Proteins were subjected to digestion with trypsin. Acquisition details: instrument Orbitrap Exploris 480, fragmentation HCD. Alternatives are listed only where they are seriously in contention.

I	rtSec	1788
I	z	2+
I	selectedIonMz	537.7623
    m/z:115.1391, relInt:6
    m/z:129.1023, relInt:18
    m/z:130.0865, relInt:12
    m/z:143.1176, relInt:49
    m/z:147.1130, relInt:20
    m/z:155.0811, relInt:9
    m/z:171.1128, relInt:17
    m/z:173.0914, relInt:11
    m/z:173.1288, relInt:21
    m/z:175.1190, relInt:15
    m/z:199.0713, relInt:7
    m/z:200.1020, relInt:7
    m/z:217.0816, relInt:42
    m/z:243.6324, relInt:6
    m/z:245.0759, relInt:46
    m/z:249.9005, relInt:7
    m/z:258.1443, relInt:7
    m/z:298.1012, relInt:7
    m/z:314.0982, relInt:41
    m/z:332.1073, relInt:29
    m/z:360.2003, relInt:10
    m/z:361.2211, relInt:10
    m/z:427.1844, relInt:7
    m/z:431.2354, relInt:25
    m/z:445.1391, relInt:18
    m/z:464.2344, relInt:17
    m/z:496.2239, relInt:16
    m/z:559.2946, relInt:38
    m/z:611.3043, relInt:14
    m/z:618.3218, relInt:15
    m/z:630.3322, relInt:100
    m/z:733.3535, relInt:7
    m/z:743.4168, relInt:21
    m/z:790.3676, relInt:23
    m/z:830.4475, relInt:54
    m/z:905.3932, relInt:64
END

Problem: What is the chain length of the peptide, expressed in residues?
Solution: It contains 10 residues.

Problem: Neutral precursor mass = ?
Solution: 1073.510 Da, calculated as (m/z − 1.00728) × 2.

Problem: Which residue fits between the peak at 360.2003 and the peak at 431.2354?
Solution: Subtraction gives 71.0351, which matches the residue mass of alanine (A) (71.0371).

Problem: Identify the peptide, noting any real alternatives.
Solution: DESIAQANAR
Confidence: 99%
Alternative assignments: nothing close

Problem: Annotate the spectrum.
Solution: 175.1190 [y1], 200.1020 [internal AQ], 217.0816 [a2], 245.0759 [b2], 314.0982 [b3-H2O], 332.1073 [b3], 360.2003 [y3], 427.1844 [b4-H2O], 431.2354 [y4], 559.2946 [y5], 630.3322 [y6], 743.4168 [y7], 830.4475 [y8]

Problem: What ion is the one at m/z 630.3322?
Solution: m/z 630.3322 corresponds to y6, i.e. the last 6 residues (AQANAR), charge 1+.

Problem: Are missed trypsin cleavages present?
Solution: The peptide contains none.

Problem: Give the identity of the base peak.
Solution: That's y6 at m/z 630.3322, in other words the last 6 residues (AQANAR), charge 1+.